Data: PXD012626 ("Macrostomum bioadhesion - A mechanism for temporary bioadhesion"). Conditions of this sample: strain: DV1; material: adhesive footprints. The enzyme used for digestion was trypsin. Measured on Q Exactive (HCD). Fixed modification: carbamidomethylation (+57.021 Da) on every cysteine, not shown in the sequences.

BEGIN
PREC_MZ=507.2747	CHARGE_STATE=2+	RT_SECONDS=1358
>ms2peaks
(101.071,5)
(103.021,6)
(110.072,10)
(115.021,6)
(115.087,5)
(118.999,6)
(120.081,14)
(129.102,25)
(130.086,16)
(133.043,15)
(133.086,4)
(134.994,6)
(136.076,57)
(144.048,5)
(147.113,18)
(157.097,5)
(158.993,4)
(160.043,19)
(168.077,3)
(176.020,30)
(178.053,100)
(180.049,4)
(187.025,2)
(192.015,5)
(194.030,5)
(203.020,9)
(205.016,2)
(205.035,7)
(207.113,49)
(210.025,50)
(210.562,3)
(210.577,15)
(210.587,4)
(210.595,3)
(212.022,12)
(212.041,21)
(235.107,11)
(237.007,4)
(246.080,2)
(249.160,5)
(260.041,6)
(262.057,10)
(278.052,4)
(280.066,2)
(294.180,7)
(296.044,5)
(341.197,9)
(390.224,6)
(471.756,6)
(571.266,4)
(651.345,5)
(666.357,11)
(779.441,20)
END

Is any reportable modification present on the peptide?
No, none to report.

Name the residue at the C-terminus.
K, that is, lysine.

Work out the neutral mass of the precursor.
Subtract 1.00728 from the m/z and multiply the result by 2: 1012.535 Da.

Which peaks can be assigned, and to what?
120.081 = immonium F, 129.102 = y(1)-H2O+, 130.086 = y(1)-NH3+, 136.076 = immonium Y, 147.113 = y(1)+, 207.113 = a(2)+, 235.107 = b(2)+, 294.180 = y(2)+, 390.224 = y(6)++, 471.756 = y(7)++, 666.357 = y(5)+, 779.441 = y(6)+

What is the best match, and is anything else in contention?
AYIERSFK
Estimated confidence: confident, 98%
Lower-ranked matches: nothing close

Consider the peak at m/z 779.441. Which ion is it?
m/z 779.441 is labelled y(6)+, which refers to the last 6 residues (IERSFK), charge 1+.

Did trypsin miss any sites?
Cleavage was missed after R5, for a total of 1.

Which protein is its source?
GON domain-containing protein (A0A1I8G1P9), residues 3896 to 3903 (shared; other genes: 1).